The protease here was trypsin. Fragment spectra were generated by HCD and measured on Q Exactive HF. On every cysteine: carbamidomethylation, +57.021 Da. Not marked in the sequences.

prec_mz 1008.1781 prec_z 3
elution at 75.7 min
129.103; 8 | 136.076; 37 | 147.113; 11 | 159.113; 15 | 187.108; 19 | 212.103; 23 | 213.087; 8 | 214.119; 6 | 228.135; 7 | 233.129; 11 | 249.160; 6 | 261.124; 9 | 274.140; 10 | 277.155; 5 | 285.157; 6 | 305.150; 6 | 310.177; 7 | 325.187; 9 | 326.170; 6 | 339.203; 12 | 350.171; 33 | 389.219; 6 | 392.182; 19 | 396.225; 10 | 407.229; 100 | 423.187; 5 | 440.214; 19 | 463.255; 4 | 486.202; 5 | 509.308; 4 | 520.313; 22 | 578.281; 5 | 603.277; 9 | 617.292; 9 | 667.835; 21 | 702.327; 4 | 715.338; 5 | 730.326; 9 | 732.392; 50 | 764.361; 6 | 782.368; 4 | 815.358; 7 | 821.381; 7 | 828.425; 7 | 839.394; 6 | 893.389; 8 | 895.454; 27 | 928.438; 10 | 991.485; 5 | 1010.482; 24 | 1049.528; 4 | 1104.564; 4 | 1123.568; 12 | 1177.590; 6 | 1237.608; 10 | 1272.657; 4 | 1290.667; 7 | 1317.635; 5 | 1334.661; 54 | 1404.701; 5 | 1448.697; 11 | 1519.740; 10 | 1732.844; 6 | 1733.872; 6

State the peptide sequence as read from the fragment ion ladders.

The precursor is at m/z 1008.1781, its charge is 3+, and its neutral mass is 3021.512 Da.

y series, read from the C-terminus, beginning at water plus a proton (19.018):
y1 147.113: +128.095 = K
y2 310.177: +163.064 = Y
y3 407.229: +97.052 = P
y4 520.313: +113.084 = L/I
y6 732.392: +212.079 = perhaps D + P (order unknown)
y7 895.454: +163.062 = Y
y8 1010.482: +115.028 = D
y9 1123.568: +113.086 = L/I
y10 1237.608: +114.040 = N
y11 1334.661: +97.053 = P
y12 1448.697: +114.036 = N
y13 1519.740: +71.043 = A
y? 1732.844: +213.104 = perhaps G + R, or N + V (order unknown)
From the last y ion to the intact peptide (MH+): 1289.68 = an unresolved gap

From the N-terminus, the b series, with one proton (1.007) as its origin:
b2 187.108: +186.101 = perhaps S + V (order unknown)
b3 350.171: +163.063 = Y
b4 463.255: +113.084 = L/I
b5 578.281: +115.026 = D
b7 782.368: +204.087 = perhaps F + G (order unknown)
b8 839.394: +57.026 = G
b10 1049.528: +210.134 = perhaps L/I + P (order unknown)
b11 1177.590: +128.062 = Q
b12 1290.667: +113.077 = L/I

Combined: [gap 186.101]YLD[gap 204.087]G[gap 210.134]QL[gap 213.104]ANPNLDY[gap 212.079]LPYK. These steps give only the mass of each gap. L stands for leucine or isoleucine, which have the same mass.

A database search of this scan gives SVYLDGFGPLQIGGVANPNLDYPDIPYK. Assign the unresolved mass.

186.101 = SV (calculated 186.100)
204.087 = GF (calculated 204.090)
210.134 = PL (calculated 210.137)
213.104 = GGV (calculated 213.111)
212.079 = PD (calculated 212.080)
Its calculated mass is 3021.512 Da, and the precursor gives 3021.512.

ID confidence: confident
Explained peaks:
407.23 → y(3)
1334.66 → y(11)
732.39 → y(6)
136.08 → Y immonium
350.17 → b(3)
895.45 → y(7)
1010.48 → y(8)
212.10 → internal-NP
520.31 → y(4)
667.84 → y(11)++
187.11 → b(2)
440.21 → internal-PNLD
392.18 → internal-YLD
159.11 → a(2)
1123.57 → y(9)
339.20 → internal-PLQ
147.11 → y(1)
1448.70 → y(12)
233.13 → internal-YP-CO
1519.74 → y(13)
1237.61 → y(10)
396.23 → internal-GPLQ
325.19 → internal-PNL
603.28 → internal-PNLDY
261.12 → internal-YP
617.29 → b(6)-H2O
213.09 → internal-PD
129.10 → y(1)-H2O
228.14 → internal-NL
310.18 → y(2)
821.38 → b(8)-H2O
1290.67 → b(12)
1177.59 → b(11)
285.16 → internal-VAN
326.17 → internal-PDI
1732.84 → y(16)
389.22 → y(3)-H2O
214.12 → internal-GGV
764.36 → b(7)-H2O
839.39 → b(8)
249.16 → internal-YL-CO
578.28 → b(5)
277.16 → internal-YL
1317.64 → y(11)-NH3
1272.66 → b(12)-H2O
463.26 → b(4)
1049.53 → b(10)
782.37 → b(7)
509.31 → internal-PLQIG